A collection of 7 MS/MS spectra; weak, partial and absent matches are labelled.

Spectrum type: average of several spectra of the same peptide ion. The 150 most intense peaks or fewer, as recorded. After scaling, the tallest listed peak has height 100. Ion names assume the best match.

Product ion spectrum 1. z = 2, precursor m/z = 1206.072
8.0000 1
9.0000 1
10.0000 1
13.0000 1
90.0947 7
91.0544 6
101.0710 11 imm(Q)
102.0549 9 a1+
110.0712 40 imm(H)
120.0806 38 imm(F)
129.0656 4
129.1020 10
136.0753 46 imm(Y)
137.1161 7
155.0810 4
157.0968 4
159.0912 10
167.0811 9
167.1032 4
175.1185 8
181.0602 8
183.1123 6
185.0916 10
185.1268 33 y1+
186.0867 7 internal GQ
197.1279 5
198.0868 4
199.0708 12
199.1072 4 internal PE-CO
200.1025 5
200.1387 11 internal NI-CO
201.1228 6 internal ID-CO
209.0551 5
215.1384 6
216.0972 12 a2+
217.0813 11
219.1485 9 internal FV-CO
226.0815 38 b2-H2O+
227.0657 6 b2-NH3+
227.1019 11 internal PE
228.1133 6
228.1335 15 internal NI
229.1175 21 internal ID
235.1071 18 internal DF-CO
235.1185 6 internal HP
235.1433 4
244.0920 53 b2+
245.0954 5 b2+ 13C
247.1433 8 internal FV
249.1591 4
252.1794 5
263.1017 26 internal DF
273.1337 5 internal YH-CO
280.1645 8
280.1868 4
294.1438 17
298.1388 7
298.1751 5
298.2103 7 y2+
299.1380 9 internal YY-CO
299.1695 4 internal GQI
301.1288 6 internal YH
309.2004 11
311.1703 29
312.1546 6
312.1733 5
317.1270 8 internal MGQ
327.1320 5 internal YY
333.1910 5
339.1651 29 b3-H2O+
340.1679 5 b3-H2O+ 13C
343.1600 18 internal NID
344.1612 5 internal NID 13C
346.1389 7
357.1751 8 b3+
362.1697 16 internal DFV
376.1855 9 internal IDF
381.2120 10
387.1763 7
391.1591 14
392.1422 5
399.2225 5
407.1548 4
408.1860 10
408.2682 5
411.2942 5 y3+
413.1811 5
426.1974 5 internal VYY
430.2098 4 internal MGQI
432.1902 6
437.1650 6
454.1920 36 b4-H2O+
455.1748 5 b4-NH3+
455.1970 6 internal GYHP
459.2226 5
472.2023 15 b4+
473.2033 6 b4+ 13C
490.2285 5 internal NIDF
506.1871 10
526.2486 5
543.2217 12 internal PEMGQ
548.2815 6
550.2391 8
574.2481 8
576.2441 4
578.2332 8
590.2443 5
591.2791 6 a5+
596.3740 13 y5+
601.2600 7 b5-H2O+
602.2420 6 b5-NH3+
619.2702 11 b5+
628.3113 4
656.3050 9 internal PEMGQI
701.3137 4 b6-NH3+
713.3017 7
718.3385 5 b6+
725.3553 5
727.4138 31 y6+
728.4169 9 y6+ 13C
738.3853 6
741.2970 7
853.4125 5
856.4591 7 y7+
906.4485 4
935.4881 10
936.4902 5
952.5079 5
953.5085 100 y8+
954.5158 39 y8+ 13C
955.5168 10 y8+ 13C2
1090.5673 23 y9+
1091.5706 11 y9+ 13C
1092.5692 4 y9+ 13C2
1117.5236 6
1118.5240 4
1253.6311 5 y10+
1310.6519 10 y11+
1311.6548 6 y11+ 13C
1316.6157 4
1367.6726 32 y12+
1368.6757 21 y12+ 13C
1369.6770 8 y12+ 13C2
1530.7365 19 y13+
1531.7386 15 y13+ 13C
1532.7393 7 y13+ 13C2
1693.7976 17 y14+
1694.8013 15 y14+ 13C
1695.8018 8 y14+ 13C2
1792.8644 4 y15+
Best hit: ENIDFVYYGGYHPEMGQILR(+10)
Match confidence: secure

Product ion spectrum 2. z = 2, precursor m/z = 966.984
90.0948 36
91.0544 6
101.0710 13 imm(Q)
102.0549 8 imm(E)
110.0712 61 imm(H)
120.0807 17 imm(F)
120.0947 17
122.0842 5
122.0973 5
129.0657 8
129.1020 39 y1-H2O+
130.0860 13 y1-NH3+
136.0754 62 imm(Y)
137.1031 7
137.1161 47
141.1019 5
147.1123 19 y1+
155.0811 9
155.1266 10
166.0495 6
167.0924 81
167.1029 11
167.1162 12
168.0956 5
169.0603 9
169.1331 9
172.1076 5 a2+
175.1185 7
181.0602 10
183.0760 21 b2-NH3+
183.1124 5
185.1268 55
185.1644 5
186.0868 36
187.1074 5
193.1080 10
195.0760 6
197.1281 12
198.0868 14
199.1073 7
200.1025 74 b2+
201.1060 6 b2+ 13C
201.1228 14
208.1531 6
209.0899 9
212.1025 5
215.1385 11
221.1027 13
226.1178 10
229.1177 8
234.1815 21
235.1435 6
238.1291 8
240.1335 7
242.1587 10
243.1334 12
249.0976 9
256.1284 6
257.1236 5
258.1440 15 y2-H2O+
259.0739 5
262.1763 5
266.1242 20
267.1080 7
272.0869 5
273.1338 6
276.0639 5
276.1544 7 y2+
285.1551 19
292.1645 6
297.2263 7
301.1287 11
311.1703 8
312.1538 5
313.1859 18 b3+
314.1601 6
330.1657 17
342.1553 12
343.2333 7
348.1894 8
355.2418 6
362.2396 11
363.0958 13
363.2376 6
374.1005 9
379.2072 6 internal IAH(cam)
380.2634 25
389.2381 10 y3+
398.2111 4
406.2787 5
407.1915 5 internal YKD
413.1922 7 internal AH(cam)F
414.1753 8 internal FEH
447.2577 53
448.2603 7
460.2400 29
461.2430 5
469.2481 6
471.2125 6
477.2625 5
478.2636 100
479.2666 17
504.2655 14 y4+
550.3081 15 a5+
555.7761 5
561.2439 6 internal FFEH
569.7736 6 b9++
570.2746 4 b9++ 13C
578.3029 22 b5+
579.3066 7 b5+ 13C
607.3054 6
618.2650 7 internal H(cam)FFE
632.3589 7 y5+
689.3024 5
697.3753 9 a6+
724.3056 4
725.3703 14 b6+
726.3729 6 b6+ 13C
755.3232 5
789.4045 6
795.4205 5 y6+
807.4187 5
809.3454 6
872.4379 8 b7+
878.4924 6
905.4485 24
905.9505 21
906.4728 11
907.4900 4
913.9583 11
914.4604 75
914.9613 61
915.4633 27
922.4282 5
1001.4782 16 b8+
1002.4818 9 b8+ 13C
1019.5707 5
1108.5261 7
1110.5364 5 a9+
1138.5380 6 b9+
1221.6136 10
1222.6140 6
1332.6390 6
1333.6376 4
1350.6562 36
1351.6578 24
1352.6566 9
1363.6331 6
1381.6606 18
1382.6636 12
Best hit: AQIAH(cam)FFEHYKDLEK
Match confidence: secure

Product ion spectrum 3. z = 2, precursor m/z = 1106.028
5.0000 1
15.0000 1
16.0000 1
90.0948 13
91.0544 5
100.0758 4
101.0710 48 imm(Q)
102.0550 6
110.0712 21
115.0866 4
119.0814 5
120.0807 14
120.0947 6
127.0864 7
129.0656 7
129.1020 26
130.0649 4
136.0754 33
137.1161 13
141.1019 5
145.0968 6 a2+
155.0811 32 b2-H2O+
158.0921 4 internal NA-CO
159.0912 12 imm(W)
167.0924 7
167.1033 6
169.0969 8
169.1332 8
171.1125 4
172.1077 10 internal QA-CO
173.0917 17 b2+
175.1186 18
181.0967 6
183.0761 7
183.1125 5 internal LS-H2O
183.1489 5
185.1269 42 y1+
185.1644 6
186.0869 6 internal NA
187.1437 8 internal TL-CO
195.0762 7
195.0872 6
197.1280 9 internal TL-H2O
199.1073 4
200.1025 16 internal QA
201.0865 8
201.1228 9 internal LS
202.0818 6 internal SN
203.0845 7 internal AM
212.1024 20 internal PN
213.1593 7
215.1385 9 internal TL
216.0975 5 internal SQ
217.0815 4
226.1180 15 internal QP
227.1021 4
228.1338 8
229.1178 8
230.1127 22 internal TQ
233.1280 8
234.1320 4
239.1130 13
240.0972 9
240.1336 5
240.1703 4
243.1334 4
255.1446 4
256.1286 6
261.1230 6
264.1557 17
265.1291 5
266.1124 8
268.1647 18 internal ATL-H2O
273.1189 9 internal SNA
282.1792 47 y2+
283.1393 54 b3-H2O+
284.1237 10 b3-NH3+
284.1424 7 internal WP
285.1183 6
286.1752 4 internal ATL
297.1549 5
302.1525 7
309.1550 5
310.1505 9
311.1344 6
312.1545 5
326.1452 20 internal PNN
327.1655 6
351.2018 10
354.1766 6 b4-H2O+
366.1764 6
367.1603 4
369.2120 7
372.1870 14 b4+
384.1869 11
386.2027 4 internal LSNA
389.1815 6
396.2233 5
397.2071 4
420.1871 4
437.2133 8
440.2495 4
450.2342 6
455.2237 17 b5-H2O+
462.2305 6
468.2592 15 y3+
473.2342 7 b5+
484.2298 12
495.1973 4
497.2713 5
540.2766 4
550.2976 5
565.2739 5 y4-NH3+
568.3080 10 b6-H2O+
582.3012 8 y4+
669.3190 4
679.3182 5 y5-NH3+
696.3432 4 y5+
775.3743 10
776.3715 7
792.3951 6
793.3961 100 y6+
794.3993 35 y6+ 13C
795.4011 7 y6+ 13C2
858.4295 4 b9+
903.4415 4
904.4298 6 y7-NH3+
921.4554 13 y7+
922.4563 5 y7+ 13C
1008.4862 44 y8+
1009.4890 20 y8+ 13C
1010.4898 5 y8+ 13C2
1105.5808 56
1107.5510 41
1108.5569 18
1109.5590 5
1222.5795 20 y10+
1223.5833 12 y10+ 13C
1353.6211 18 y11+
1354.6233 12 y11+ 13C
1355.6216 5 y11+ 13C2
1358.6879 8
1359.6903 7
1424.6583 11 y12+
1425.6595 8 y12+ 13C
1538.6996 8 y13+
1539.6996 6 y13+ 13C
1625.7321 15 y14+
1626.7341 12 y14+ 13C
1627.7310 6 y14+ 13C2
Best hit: ATQATLSNAMDVSQPNNWPR(+10)
Match confidence: secure

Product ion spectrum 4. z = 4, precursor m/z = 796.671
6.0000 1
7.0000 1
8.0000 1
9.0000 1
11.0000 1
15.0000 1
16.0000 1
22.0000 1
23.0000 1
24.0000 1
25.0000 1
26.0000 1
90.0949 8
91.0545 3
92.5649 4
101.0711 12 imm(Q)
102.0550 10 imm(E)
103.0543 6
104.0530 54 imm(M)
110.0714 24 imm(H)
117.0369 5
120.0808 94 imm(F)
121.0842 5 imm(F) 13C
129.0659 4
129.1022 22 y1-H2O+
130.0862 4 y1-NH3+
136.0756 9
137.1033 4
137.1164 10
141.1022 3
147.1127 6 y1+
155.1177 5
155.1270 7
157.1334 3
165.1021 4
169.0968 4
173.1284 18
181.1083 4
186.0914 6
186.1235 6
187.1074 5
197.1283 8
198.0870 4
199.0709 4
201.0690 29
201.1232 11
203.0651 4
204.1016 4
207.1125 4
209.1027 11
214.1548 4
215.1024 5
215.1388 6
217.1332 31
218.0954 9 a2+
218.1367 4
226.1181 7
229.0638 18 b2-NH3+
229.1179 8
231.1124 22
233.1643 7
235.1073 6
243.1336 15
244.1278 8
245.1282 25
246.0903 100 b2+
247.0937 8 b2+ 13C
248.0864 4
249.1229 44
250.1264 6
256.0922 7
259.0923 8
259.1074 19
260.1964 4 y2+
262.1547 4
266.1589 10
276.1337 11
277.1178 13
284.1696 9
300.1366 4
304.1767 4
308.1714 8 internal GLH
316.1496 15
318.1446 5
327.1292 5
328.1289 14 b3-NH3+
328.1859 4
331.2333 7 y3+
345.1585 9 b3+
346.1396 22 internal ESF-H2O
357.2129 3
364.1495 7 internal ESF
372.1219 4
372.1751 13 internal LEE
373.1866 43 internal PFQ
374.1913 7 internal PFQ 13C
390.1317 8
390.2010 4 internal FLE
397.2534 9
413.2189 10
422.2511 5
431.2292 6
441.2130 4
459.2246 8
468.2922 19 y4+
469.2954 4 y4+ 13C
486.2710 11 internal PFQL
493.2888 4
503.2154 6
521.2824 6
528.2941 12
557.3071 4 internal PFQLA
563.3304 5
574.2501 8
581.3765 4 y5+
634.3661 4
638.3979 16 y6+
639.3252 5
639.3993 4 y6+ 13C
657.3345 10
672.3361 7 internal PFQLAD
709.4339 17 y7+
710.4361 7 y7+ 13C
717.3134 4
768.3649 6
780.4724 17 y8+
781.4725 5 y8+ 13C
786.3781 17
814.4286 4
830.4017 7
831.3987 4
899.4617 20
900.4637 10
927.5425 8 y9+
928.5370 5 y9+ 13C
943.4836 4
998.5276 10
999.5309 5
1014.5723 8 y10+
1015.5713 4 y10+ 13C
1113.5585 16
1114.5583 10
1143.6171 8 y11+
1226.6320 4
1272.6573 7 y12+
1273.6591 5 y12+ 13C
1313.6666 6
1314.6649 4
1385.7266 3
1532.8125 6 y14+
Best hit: MNVPFQLADSALDK(+8)LFLEESFAAGLHALK
Match confidence: secure

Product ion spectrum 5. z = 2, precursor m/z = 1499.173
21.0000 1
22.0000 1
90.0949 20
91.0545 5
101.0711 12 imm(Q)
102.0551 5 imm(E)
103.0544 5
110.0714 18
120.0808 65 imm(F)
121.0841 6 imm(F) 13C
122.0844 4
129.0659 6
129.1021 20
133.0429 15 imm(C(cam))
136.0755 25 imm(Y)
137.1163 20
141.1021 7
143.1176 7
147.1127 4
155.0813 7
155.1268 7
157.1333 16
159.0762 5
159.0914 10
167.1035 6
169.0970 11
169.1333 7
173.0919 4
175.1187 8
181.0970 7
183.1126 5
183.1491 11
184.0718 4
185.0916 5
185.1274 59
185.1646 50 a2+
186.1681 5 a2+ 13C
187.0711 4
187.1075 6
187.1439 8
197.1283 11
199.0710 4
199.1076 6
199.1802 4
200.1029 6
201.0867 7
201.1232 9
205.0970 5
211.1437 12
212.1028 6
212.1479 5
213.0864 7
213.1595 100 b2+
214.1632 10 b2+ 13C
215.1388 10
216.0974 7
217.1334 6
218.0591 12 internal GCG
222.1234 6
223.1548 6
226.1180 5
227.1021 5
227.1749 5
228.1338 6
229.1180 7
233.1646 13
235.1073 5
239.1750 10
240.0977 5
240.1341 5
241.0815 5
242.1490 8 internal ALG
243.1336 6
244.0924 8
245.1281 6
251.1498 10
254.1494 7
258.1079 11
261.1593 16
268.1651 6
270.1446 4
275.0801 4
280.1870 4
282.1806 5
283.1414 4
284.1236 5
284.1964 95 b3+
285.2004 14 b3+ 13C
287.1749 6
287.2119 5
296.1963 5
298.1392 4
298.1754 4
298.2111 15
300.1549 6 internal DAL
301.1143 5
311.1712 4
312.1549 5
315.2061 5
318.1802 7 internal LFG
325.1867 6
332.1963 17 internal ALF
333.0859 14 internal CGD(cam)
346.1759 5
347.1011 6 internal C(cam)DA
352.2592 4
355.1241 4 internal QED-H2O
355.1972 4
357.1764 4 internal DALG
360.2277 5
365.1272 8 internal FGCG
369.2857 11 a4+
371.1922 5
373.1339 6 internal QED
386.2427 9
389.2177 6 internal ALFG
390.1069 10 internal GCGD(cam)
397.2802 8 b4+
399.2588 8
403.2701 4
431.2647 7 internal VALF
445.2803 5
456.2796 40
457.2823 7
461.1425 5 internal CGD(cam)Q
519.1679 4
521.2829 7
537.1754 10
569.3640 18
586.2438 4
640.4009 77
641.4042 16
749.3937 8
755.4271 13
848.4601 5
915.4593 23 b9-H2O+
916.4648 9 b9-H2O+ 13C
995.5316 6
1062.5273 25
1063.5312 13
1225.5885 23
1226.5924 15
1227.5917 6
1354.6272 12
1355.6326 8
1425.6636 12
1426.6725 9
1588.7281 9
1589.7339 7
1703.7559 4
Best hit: LVALFGCGD(cam)QEDYAE(cam)YFC(cam)DALGTIR(cam)
Match confidence: outside chance
Runners-up: LVALFGCGD(cam)QEDYAEYFC(cam)D(cam)ALGTIR(cam), outside chance; LVALFGCGDQEDYAE(cam)YFC(cam)D(cam)ALGTIR(cam), outside chance; LVALFGCGDQED(cam)YAE(cam)YFC(cam)DALGTIR(cam), outside chance

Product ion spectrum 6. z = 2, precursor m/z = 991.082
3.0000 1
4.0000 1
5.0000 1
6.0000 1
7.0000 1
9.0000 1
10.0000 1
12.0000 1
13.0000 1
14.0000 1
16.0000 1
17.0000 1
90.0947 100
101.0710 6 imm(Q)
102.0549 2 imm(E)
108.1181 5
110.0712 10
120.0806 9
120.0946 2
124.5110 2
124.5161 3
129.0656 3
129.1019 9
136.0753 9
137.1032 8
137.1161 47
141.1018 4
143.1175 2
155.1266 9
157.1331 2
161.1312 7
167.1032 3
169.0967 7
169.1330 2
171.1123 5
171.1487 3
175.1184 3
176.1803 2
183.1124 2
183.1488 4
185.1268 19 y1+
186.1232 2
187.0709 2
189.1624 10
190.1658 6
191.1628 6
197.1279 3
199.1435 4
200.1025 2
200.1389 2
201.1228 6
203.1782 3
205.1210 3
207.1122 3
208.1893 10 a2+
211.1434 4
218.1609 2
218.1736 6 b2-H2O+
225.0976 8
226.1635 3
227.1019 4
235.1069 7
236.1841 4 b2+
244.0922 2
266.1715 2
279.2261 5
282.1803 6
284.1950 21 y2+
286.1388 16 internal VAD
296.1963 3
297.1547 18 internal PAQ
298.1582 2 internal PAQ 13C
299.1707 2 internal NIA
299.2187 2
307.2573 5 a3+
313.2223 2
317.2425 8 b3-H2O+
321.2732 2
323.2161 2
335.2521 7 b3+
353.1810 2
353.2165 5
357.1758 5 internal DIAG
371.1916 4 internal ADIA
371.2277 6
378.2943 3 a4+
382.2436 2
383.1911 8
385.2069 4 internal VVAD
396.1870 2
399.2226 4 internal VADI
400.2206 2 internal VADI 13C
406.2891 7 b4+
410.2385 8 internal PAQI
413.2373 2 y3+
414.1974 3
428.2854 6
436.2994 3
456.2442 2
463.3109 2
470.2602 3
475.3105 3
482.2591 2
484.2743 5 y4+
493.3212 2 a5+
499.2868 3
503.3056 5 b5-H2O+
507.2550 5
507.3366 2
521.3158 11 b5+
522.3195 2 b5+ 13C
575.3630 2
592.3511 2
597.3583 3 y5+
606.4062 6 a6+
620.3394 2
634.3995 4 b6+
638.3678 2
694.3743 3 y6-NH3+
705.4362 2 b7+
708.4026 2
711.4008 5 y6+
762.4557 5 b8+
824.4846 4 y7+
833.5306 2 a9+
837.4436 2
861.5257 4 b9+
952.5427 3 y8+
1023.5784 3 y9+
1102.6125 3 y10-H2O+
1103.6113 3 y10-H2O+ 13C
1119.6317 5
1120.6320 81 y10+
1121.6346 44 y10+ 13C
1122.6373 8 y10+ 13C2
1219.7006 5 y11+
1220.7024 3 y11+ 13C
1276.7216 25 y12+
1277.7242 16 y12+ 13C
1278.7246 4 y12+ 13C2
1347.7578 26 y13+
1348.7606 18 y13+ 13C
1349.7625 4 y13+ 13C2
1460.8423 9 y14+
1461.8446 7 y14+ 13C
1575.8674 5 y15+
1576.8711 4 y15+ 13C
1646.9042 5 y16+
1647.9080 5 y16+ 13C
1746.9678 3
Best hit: K(+8)VVADIAGVPAQINIAEVR(+10)
Match confidence: secure

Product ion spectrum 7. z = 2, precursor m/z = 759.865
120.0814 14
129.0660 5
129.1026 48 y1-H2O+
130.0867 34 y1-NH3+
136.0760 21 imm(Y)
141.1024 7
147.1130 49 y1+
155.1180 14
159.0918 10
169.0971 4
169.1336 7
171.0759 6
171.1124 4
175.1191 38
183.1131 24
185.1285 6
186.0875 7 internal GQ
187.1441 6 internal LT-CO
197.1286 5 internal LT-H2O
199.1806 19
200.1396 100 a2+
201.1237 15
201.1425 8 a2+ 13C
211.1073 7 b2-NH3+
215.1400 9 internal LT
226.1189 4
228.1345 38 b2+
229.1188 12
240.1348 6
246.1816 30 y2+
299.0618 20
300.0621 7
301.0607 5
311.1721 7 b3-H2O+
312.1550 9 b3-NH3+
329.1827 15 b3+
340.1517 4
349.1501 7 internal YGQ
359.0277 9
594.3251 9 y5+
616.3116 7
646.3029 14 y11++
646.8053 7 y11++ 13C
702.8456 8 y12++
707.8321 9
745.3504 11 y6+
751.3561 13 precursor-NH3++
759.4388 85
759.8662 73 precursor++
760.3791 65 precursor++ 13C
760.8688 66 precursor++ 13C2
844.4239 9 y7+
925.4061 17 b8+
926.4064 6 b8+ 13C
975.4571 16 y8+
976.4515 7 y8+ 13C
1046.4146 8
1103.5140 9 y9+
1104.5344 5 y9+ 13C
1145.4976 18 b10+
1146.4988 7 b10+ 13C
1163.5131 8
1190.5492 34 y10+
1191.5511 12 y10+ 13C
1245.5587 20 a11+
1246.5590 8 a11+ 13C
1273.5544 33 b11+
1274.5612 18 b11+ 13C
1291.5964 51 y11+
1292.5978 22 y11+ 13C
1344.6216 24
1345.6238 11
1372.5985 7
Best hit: NLTSQMVEYGQVK plus a sodium ion in place of a proton (+21.982 Da), site not determined
Match confidence: secure

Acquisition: This sample is of Escherichia coli origin. Fragmentation type: HCD.